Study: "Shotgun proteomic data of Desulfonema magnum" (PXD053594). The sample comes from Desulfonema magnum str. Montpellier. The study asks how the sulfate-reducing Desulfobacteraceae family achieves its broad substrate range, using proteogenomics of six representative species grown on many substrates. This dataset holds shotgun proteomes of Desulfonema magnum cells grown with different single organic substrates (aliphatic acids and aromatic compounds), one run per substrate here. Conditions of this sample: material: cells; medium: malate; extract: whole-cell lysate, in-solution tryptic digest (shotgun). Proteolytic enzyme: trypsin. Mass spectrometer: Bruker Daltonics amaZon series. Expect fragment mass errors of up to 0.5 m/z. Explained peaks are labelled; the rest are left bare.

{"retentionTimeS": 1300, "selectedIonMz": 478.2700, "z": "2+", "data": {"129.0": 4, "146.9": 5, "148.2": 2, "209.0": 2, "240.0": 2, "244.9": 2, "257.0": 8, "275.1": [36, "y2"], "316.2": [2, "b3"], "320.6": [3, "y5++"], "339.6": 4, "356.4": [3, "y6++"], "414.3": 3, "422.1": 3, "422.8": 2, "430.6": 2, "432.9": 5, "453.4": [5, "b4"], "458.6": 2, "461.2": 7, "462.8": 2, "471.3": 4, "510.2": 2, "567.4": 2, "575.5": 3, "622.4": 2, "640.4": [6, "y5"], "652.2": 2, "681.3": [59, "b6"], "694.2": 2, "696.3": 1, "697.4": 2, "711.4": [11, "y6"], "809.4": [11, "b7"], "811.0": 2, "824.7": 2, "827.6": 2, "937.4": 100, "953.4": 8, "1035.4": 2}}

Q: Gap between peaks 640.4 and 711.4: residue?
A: Taking the difference yields 71.0, in agreement with alanine (A), residue mass 71.0.

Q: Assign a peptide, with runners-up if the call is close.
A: MIAHIDKK
Match probability: 99%

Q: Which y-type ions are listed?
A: y2, y5 and y6.

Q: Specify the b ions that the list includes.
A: b3, b4, b6 and b7.